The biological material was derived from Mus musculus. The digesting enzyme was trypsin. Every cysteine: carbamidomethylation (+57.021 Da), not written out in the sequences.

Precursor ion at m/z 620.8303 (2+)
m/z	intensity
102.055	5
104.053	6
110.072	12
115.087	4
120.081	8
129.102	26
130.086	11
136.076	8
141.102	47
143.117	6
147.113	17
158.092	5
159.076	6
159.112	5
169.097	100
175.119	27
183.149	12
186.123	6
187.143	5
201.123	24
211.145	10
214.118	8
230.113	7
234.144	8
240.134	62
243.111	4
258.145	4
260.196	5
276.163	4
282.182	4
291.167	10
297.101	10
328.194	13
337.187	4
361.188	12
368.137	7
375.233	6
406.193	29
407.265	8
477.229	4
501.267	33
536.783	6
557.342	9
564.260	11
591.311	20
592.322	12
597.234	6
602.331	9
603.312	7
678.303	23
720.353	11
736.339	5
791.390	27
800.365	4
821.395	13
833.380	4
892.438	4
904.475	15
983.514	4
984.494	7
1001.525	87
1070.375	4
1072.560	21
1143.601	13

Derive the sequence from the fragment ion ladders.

In neutral form, the 2+ precursor at m/z 620.8303 has a mass of 1239.646 Da.

y series from the C-terminal end, starting value H2O + H+ (19.018):
y1 147.113: +128.095 = K
y ion 477.229: +330.116 = residues left unassigned
y ion 564.260: +87.031 = S
y ion 678.303: +114.043 = N
y ion 791.390: +113.087 = L/I
y ion 904.475: +113.085 = L/I
y ion 1001.525: +97.050 = P
y ion 1072.560: +71.035 = A
y ion 1143.601: +71.041 = A
Interval from the last y ion to the full peptide (MH+): 97.05 = P

b ladder, read from the N-terminal end, beginning with a proton (1.007):
b2 169.097: +168.090 = a gap, perhaps A + P
b3 240.134: +71.037 = A
b4 337.187: +97.053 = P

Result: PAAPLLNS<gap 330.116>K, incomplete where a mass is shown. I and L are not distinguished.

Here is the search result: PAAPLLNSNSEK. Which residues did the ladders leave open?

Gap 330.116 -> NSE (330.118)
The peptide's calculated mass is 1239.646 Da.

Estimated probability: 0.99
Peak identities: {"102.055": "E immonium", "129.102": "y1-H2O", "130.086": "y1-NH3", "141.102": "a2", "147.113": "y1", "169.097": "b2", "183.149": "int. PL-CO", "211.145": "int. PL", "240.134": "b3", "258.145": "y2-H2O", "282.182": "int. APL", "337.187": "b4", "477.229": "y4", "501.267": "y9++", "536.783": "y10++", "564.260": "y5", "678.303": "y6", "791.390": "y7", "904.475": "y8", "983.514": "y9-H2O", "984.494": "y9-NH3", "1001.525": "y9", "1072.560": "y10", "1143.601": "y11"}